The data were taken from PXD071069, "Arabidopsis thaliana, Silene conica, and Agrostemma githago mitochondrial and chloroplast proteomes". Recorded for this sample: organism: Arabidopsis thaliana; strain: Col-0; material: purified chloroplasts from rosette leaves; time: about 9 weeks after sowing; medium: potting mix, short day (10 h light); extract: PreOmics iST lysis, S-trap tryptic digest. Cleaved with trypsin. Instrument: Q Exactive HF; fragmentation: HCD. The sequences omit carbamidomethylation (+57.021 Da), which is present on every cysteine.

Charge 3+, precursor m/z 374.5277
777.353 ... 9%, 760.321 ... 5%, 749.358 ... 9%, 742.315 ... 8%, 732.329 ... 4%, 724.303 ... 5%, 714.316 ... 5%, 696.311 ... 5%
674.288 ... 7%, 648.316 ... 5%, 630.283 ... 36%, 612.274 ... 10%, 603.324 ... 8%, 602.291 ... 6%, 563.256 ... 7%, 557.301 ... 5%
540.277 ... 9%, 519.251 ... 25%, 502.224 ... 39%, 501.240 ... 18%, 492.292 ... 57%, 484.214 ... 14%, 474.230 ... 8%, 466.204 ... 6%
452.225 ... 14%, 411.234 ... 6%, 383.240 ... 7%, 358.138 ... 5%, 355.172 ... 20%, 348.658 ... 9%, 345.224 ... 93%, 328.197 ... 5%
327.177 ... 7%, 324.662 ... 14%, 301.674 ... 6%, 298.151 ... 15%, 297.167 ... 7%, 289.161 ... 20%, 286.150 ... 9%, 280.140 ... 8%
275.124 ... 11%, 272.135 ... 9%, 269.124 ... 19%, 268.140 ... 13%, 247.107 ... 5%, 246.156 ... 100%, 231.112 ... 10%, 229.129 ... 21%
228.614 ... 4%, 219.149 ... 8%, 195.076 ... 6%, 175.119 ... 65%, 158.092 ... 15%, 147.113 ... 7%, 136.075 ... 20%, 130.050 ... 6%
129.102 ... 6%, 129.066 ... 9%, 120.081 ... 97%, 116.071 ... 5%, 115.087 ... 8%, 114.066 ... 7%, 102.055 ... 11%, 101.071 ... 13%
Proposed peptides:
1. ERSEQFVAR	0.99
Modifications: none; Mass error: -1.1 ppm; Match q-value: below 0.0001; Measured neutral mass: 1120.561 Da
What each peak is: 175.119 (y1), 246.156 (y2), 345.224 (y3), 492.292 (y4), 286.150 (b2), 502.224 (b4), 630.283 (b5), 777.353 (b6), 474.230 (b8²⁺), 158.092 (y1-NH3), 229.129 (y2-NH3), 328.197 (y3-NH3), 603.324 (y5-NH3), 268.140 (b2-H2O), 269.124 (b2-NH3), 355.172 (b3-H2O), 484.214 (b4-H2O), 612.274 (b5-H2O), 760.321 (b6-NH3), 102.055 (a1), 602.291 (a5), 749.358 (a6), 501.240 (RSEQ internal), 101.071 (imm Q), 120.081 (imm F)